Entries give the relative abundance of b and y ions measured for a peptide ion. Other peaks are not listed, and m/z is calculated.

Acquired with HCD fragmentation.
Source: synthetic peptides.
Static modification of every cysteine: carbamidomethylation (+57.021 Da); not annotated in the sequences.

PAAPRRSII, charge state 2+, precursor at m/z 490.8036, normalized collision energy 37
(132.102,0.15) [y_1]
(169.097,1.00) [b_2]
(240.134,0.35) [b_3]
(325.198,0.14) [b_6^2+]
(368.714,0.27) [b_7^2+]
(371.240,0.15) [y_6^2+]
(406.759,0.10) [y_7^2+]
(425.256,0.08) [b_8^2+]
(442.277,0.14) [y_8^2+]
(488.319,0.10) [y_4]
(883.547,0.09) [y_8]

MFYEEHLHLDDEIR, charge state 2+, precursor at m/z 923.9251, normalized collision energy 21
(288.203,0.47) [y_2]
(417.246,0.36) [y_3]
(442.180,0.22) [b_3]
(532.273,0.32) [y_4]
(574.296,0.26) [y_9^2+]
(638.818,0.23) [y_10^2+]
(760.384,0.38) [y_6]
(780.327,0.55) [b_12^2+]
(784.871,0.37) [y_12^2+]
(858.405,0.27) [y_13^2+]
(897.442,1.00) [y_7]
(950.408,0.46) [b_7]
(1010.527,0.22) [y_8]
(1147.585,0.23) [y_9]

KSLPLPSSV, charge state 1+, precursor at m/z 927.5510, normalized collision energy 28
(329.218,0.05) [b_3]
(389.203,0.86) [y_4]
(426.271,0.08) [b_4]
(539.355,0.77) [b_5]
(599.340,1.00) [y_6]
(636.408,0.06) [b_6]
(712.424,0.18) [y_7]
(723.440,0.08) [b_7]
(810.472,0.14) [b_8]